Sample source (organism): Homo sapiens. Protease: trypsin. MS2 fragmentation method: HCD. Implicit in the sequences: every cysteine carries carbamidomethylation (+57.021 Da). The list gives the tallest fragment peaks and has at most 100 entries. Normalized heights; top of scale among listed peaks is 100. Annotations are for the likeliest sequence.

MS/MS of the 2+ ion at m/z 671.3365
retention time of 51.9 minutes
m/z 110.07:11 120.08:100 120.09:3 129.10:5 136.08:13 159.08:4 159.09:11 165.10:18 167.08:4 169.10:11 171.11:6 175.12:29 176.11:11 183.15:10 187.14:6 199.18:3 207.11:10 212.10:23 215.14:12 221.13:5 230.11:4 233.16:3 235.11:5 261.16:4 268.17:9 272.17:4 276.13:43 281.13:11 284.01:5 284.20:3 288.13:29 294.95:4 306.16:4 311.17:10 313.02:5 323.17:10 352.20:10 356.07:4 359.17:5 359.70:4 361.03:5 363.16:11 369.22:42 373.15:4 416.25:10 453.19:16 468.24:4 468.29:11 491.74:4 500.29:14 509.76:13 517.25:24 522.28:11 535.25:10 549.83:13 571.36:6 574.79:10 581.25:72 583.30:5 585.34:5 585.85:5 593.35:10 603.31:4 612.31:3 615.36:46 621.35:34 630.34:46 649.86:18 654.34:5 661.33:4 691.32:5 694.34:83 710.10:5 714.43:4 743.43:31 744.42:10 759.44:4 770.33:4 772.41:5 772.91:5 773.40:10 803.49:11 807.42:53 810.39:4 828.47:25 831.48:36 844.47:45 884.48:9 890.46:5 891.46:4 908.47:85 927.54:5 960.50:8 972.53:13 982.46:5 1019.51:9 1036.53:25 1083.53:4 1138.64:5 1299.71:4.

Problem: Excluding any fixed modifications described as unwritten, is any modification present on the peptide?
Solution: Yes, list oxidation on M9.

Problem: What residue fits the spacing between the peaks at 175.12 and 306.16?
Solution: The residue mass of methionine (M) is 131.04, which matches the gap of 131.04.

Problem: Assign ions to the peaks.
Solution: 175.12 = y1; 306.16 = y2; 453.19 = y3; 581.25 = y4; 694.34 = y5; 807.42 = y6; 908.47 = y7; 159.08 = b2; 535.25 = b5; 517.25 = y4-CH4SO; 630.34 = y5-CH4SO; 844.47 = y7-CH4SO; 890.46 = y7-H2O; 972.53 = y8-CH4SO; 509.76 = y8-H2O++; 583.30 = y9-H2O++; 288.13 = b3-H2O; 187.14 = int TL-CO; 207.11 = int SF-CO; 212.10 = int QT-H2O; 215.14 = int TL; 230.11 = int QT; 235.11 = int SF; 276.13 = int FQ; 363.16 = int SFQ; 120.08 = Imm-F

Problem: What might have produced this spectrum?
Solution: ASFQTLIQM(+15.99)MR
Probability: 90%
Competing matches: ASFQTLIQMM(+15.99)R (5%)

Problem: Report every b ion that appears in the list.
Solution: b2 and b5.

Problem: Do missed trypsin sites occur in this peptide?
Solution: It has none.